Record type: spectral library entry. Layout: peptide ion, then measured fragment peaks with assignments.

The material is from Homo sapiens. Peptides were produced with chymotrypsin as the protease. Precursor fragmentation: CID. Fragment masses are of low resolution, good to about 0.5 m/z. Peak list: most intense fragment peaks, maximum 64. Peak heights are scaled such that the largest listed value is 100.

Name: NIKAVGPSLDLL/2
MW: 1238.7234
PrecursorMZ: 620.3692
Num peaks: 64
200.17 11 a2
228.15 13 b2
398.31 10
399.42 88
427.28 12 b4
439.26 20
455.28 18 y4-H2O
489.29 19
498.46 38 b10++
505.44 10
506.48 12
514.06 13
522.44 22
526.33 77 b5
527.29 15 b5 M+1
531.41 17
532.43 13
541.06 53
546.14 44
554.93 85 b11++
564.08 12
570.61 18
571.39 17
576.53 22
583.31 37 b6
584.16 13 b6 M+1
585.06 17
594.23 11
597.51 11
598.42 28
599.25 10
600.31 13
602.40 67
603.41 24
604.64 15
605.55 11
606.74 11
608.22 30
609.09 11
611.48 100 precursor-H2O++
657.37 20 y6
714.44 80 y7
715.44 21 y7 M+1
750.54 10
764.00 38
766.09 13
767.40 10 b8
797.41 35
798.45 22
813.45 12 y8
827.42 17
828.44 52
855.06 10
864.16 24
880.52 18 b9
881.51 12 b9 M+1
884.51 18 y9
980.52 11
995.55 38 b10
996.49 13 b10 M+1
1012.58 37 y10
1013.60 14 y10 M+1
1061.43 25
1062.38 19
Probability correct: 0.99

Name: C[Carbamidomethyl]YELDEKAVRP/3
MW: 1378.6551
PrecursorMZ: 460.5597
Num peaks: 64
166.07 6
188.09 4
205.13 5
229.12 3
233.17 5
240.19 5
246.18 8
272.17 4 y2
279.11 7
280.08 4
285.80 5 y5++
296.13 17 a2
324.14 9 b2
329.25 4
339.38 7
341.33 65 b5++
350.22 53 y6++
350.83 11
371.27 7 y3
379.22 4
405.66 6
407.83 13 y7++
411.37 3
424.38 4
436.21 3
437.35 4
439.64 5
442.26 42 y4
443.29 8 y4 M+1
445.04 3
445.70 7
449.03 12
451.40 15
452.24 3
453.15 8 b3
454.66 54 precursor-H2O+++
506.22 6
520.06 19
528.94 69 y9++
550.57 14
566.18 8 b4
567.50 5
568.29 5
570.35 3 y5
572.96 5
576.17 7
576.87 4
581.90 9
583.87 11
587.66 4
599.10 3
607.58 100
608.32 32
608.96 6
610.58 16 y10++
615.71 4
619.34 3
624.82 4
631.42 4
660.30 12
663.23 8 b5-H2O
681.27 29 b5
682.09 12 b5 M+1
715.34 7
Probability correct: 0.99

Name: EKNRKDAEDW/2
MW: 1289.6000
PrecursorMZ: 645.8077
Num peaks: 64
240.16 2
258.13 2
272.22 4
295.16 2
320.19 4 y2
346.20 2
368.28 2
371.19 2
431.29 2
471.19 2
477.49 7
479.27 2
481.24 2
482.21 2
486.29 6
498.51 6
499.31 6
515.32 2
516.40 3
517.33 3
520.39 2 y4
525.95 5
532.69 4
534.87 31 b9-H2O++
535.54 5
543.89 67 b9++
545.27 2
547.40 6
552.85 10
560.59 8
572.48 2
579.87 2
581.12 8 y9++
581.96 4
586.05 3
588.32 2
600.55 2
602.38 2
606.11 2
610.39 4
613.85 4
614.94 3
615.94 2
619.54 2
622.94 3
624.12 2
625.76 2
627.50 15
628.36 22 a5
629.38 3
634.70 2
637.11 100 precursor-H2O++
638.16 5
656.34 4 b5
753.46 2 b6-H2O
771.47 8 b6
820.32 2
842.33 2
953.41 2
971.52 3 b8
972.59 2 b8 M+1
1002.44 10
1033.54 3 y8
1086.59 2 b9
Probability correct: 0.99